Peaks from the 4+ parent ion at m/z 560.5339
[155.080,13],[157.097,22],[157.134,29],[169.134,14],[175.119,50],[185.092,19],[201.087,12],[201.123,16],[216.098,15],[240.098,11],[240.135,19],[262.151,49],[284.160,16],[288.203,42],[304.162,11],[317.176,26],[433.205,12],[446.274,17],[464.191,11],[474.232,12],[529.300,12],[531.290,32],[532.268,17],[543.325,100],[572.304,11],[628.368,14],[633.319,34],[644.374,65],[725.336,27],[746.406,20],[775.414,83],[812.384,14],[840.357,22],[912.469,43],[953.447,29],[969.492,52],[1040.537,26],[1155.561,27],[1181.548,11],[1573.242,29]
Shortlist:
- ALKESVQAEQDAGHMINELR, 99%
Mods: none
Formula: C93H155N29O33S
Calculated mass: 2238.1063 Da
Precursor error: +0.1 ppm
Neutral mass: 2238.106 Da
Order taken from the database: A1-S5, Q7-Q10, N17-E18
Fragment matches:
157.13	a2
175.12	y1
201.09	internal-AE
288.20	y2
529.30	b5
531.29	y4
628.37	b6
644.37	y5
775.41	y6
912.47	y7
969.49	y8
1040.54	y9
1155.56	y10

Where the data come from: Organism: Schistosoma mansoni. The sample: material: esophageal fragment; time: adult, 45 days after mouse infection. Proteins were proteolysed with trypsin.